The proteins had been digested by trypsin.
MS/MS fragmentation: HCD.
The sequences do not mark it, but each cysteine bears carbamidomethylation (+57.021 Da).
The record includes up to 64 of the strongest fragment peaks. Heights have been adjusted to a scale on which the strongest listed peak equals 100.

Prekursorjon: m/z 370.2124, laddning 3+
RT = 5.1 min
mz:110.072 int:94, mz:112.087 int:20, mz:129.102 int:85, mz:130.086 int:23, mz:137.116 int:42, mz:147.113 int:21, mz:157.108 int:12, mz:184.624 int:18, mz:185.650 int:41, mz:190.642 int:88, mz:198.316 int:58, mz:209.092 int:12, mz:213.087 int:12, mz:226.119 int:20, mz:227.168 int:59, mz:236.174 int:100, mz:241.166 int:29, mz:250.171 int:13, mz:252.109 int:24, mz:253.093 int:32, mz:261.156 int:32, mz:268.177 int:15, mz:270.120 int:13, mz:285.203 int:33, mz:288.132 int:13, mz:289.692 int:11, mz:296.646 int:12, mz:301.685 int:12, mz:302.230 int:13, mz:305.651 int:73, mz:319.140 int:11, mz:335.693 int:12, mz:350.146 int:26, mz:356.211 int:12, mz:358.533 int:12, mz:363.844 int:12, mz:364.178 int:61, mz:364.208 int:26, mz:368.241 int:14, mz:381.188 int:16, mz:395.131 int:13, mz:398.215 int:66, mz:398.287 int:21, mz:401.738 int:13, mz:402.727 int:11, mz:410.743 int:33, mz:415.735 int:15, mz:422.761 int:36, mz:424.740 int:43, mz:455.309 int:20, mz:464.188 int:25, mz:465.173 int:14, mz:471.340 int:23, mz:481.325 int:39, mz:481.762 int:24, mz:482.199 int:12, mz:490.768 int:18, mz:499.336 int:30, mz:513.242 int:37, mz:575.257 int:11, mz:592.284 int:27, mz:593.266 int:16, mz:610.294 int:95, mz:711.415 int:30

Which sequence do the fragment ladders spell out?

The precursor appears at m/z 370.2124 with charge 3+; its neutral mass is 1107.615 Da.

Take water plus a proton (19.018) as the start and read the y series from the C-terminus:
y1 147.113: +128.095 = K
y2 261.156: +114.043 = N
y3 398.215: +137.059 = H
y4 513.242: +115.027 = D
y5 610.294: +97.052 = P
Gap between the last y ion and the whole peptide (MH+): 498.33 = unidentified residues

The b-ion series, read from the N-terminus, with a start of 1.007 (one proton):
b2 285.203: +284.196 = a gap that may be K + R (this step gives no order)
b3 398.287: +113.084 = L/I
b4 499.336: +101.049 = T
b6 711.415: +212.079 = a gap that may be D + P (this step gives no order)
Delta mass, final b ion to full peptide (MH+ minus water): 379.20 = unidentified residues

Partial sequence: (284.196 Da)LTPDHNK. I and L are not distinguished.

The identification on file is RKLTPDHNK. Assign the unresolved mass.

284.196: RK, 284.196 by calculation
The whole peptide comes to 1107.615 Da, against 1107.615 measured.

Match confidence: 0.99
Matched peaks: immonium H at 110.072; immonium R-NH3 at 112.087; y1-H2O at 129.102; y1-NH3 at 130.086; y1 at 147.113; b3-H2O^2 at 190.642; internal PD at 213.087; b4-H2O^2 at 241.166; b4^2 at 250.171; internal HN at 252.109; internal DH at 253.093; y2 at 261.156; b2-NH3 at 268.177; b2 at 285.203; b5-H2O^2 at 289.692; y5-H2O^2 at 296.646; y5^2 at 305.651; internal PDH at 350.146; b6^2 at 356.211; p-H2O^3 at 364.208; y3-NH3 at 381.188; y3 at 398.215; b3 at 398.287; b7-H2O^2 at 415.735; b7^2 at 424.740; internal PDHN at 464.188; a4 at 471.340; b4-H2O at 481.325; b8^2 at 481.762; b4 at 499.336; y4 at 513.242; y5-H2O at 592.284; y5-NH3 at 593.266; y5 at 610.294; b6 at 711.415